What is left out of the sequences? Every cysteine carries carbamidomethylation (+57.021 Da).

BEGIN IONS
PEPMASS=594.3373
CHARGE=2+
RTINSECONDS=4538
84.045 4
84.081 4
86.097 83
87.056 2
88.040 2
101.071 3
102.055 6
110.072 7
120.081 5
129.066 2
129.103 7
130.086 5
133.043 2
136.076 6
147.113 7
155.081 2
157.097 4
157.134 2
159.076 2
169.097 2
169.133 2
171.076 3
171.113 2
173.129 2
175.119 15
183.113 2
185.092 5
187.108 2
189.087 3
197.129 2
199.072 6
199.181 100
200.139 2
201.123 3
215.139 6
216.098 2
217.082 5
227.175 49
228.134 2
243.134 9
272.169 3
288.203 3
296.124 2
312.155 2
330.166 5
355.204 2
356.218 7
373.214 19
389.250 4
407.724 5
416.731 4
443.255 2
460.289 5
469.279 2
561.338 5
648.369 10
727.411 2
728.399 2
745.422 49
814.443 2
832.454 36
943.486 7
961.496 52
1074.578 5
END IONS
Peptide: LLESPSTATLR (prob. 99%)
Mods: none
Theoretical neutral mass: 1186.6558 Da
Mass error: +3.6 ppm
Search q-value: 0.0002
Measured neutral mass: 1186.660 Da
Residues whose order the peaks leave open: none
What each peak is:
175.119  y1
288.203  y2
389.250  y3
460.289  y4
561.338  y5
648.369  y6
745.422  y7
373.214  y7++
832.454  y8
416.731  y8++
961.496  y9
1074.578  y10
227.175  b2
356.218  b3
443.255  b4
272.169  y5-H2O++
727.411  y7-H2O
728.399  y7-NH3
814.443  y8-H2O
407.724  y8-H2O++
943.486  y9-H2O
199.181  a2
157.097  internal-SP-CO
171.076  internal-ST-H2O
185.092  internal-SP
189.087  internal-ST
197.129  internal-TL-H2O
199.072  internal-ES-H2O
215.139  internal-TL
217.082  internal-ES
243.134  internal-LE
312.155  internal-LES-H2O
330.166  internal-LES
84.045  E-H2O immonium
86.097  L/I immonium
102.055  E immonium

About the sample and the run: Species listed for the study: Caenorhabditis elegans and Homo sapiens. The study examines how metazoan cells clear proteins made by stop codon readthrough into the 3′UTR, involving the BAG6 chaperone complex and the ribosome collision sensor GCN1. Proteomics covers affinity pull-downs (GFP-Trap interactome and mRNA pull-down of a YFP reporter) from C. elegans and samples from human HEK293 cells. The digestion used trypsin. Spectra from Q Exactive HF, fragmentation method HCD.